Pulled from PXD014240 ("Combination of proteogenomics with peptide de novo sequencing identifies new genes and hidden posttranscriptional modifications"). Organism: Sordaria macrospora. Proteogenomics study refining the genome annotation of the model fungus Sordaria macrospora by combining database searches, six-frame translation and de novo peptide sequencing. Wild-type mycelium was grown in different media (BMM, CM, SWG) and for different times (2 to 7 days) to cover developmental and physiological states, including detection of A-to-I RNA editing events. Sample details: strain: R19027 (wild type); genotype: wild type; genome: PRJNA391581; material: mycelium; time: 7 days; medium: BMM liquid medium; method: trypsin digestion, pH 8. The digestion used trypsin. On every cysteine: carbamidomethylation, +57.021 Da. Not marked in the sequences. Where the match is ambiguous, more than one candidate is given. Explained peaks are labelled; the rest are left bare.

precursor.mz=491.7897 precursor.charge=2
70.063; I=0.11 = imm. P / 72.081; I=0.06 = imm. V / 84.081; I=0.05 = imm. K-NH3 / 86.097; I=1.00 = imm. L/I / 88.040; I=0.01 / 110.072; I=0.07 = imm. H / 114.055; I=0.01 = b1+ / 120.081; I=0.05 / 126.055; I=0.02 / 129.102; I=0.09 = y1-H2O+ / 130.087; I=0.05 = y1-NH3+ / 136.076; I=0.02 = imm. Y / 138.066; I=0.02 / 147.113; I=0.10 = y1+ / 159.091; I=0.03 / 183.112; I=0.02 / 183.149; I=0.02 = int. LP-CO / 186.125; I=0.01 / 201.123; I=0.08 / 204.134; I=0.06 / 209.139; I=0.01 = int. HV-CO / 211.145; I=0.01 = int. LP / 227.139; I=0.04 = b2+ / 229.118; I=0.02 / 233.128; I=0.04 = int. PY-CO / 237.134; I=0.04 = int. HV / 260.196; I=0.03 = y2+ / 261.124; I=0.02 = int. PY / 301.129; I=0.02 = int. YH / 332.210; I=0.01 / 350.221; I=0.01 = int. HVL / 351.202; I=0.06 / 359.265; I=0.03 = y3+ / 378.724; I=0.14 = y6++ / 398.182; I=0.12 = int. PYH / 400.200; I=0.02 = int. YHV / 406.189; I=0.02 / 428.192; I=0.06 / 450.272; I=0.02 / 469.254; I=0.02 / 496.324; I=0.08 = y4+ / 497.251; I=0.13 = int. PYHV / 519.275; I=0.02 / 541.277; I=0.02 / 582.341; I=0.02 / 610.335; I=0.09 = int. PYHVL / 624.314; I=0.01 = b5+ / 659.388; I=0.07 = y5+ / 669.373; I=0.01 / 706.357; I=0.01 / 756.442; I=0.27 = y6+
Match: [Acetyl]-ALPYHVLK
Assignment confidence: 99%
Modifications: acetylation on the N-terminus
Molecular formula: C48H75N11O11
Intensity explained: 82%
Backbone bonds with an ion: 7 of 7
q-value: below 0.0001
Species: Sordaria macrospora